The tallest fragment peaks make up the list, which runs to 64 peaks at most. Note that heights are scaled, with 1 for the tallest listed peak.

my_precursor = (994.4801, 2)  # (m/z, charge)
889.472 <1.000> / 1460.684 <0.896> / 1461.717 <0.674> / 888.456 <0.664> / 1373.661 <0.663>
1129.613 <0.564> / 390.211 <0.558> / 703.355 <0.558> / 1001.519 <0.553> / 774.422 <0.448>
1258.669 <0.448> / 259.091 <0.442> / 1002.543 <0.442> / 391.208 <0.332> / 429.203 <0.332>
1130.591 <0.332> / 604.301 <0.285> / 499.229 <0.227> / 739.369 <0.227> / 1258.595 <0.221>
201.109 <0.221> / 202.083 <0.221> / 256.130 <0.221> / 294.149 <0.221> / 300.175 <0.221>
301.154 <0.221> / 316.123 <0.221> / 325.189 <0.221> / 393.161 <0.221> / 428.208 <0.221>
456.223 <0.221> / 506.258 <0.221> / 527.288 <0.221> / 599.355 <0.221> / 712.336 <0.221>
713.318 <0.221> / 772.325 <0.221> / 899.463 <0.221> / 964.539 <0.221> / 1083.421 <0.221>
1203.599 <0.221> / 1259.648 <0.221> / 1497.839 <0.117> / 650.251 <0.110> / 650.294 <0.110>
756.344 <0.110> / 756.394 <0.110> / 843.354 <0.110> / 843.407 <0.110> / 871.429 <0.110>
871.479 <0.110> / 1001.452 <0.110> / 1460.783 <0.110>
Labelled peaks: 390.211 is y3, 429.203 is b4, 604.301 is y5, 756.394 is y7-H2O, 774.422 is y7, 871.429 is y8-NH3, 888.456 is y8, 1001.519 is y9, 1129.613 is y10, 1373.661 is y12, 1460.684 is y13
Likeliest peptide: LGEEVSDEQLNAVVDSQR
Estimated probability: 99%
Modifications: none; Molecular formula: C81H134N24O34; Monoisotopic mass: 1986.9494 Da; Bonds covered: 9 of 17; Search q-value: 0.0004; Taxon: Oncorhynchus mykiss; Observed mass: 1986.946 Da; Order taken from the database: L1-E4, D7-E8, A12-V13, V14-D15, S16-R18

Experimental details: Taxon: Oncorhynchus mykiss. Sample conditions: material: posterior intestinal mucosa; treatment: Yersinia ruckeri biotype 2 (A7959-11) bath exposure; time: 3 days post exposure; extract: FASP tryptic digest. Protein cleavage by trypsin. Run on TripleTOF 5600.